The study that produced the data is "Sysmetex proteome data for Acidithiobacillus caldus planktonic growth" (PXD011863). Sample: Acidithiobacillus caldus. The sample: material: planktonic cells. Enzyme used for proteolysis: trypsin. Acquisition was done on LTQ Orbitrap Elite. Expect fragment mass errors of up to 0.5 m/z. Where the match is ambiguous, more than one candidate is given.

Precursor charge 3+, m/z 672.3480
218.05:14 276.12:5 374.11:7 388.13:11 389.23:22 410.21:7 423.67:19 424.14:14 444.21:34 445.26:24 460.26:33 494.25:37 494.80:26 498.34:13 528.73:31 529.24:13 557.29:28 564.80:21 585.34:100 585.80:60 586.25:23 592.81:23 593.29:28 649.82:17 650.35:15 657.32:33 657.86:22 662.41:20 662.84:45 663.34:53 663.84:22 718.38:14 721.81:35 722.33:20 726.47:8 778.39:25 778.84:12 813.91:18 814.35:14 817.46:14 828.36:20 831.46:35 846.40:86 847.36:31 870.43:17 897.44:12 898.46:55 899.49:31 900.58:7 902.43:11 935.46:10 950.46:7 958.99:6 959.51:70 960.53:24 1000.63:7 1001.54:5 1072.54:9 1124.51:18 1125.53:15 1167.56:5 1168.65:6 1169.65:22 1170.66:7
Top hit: AGTHDVHGAPLGAEEIALTR 99%
Theoretical neutral mass: 2014.0232 Da | Cleavages seen: 12 of 19 | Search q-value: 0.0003 | Protein: Transketolase (BAE27_14770, A0A1E7YWH2) | Protein's organism: Acidithiobacillus caldus | Observed mass: 2014.022 Da | Stretches of unproven order: A1-H7, T19-R20
Assigned peaks: y2 (276.12), y3 (389.23), y4 (460.26), y7 (831.46), y8 (902.43), y9 (959.51), y10 (1072.54), y11 (1169.65), y11^2 (585.34), y13^2 (649.82), b8^2 (388.13), b9 (846.40), b9^2 (423.67), b11^2 (528.73), b12^2 (557.29), b13^2 (593.29), b14^2 (657.32), b15^2 (721.81), b16^2 (778.39), b17^2 (813.91), b18^2 (870.43), b9-H2O (828.36), b7 or y14^2 (718.38), b9 isotope (847.36), y9 isotope (960.53), y11 isotope (1170.66)